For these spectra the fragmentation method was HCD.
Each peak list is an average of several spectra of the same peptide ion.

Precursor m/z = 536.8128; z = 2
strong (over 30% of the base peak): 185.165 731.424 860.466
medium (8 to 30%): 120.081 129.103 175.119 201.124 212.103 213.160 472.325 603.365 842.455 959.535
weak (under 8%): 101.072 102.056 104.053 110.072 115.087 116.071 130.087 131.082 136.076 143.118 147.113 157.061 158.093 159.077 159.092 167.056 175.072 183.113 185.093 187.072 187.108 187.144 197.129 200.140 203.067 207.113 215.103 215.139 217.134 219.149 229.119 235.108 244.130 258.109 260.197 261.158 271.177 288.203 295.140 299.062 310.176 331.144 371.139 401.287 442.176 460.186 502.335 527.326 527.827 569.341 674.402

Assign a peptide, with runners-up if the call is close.
1) LVEGAMAILR, 99%

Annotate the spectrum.
102.06 imm(E) | 104.05 imm(M) | 158.09 y(1)-NH3 | 159.08 int. EG-CO | 175.12 y(1) | 185.17 a(2) | 187.07 int. EG | 201.12 int. VE-CO | 213.16 b(2) | 229.12 int. VE | 258.11 int. EGA | 271.18 y(2)-NH3 | 288.20 y(2) | 331.14 int. GAMA | 401.29 y(3) | 472.33 y(4) | 603.37 y(5) | 674.40 y(6) | 731.42 y(7) | 842.46 y(8)-H2O | 860.47 y(8) | 959.54 y(9)

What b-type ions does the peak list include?
b2.